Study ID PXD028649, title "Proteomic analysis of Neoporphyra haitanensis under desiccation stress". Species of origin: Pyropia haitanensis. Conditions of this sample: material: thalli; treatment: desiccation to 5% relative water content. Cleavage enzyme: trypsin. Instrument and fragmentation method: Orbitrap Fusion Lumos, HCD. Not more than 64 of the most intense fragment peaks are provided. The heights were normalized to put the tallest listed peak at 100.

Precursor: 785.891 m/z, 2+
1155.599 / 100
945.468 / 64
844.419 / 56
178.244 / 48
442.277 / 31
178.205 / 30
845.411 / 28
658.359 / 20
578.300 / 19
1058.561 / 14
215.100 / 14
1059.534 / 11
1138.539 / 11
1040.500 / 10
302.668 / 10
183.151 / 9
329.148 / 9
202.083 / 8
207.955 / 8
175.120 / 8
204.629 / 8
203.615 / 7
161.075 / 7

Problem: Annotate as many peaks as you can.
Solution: y1 = 175.120; y4 = 442.277; y6 = 658.359; y8 = 844.419; y9 = 945.468; y10 = 1058.561; y11 = 1155.599; y11++ = 578.300; b2 = 215.100; b3 = 329.148; int(NS) = 202.083

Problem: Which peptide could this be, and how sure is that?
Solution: VDNSPLTGESEPIGR
Estimated probability: 99%
Other contenders: nothing close

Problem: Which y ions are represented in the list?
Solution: y1, y4, y6, y8, y9, y10 and y11.

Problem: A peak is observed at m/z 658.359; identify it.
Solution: You are looking at y6 at m/z 658.359, which corresponds to the last 6 residues (SEPIGR), charge 1+.

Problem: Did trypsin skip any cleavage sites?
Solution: Zero.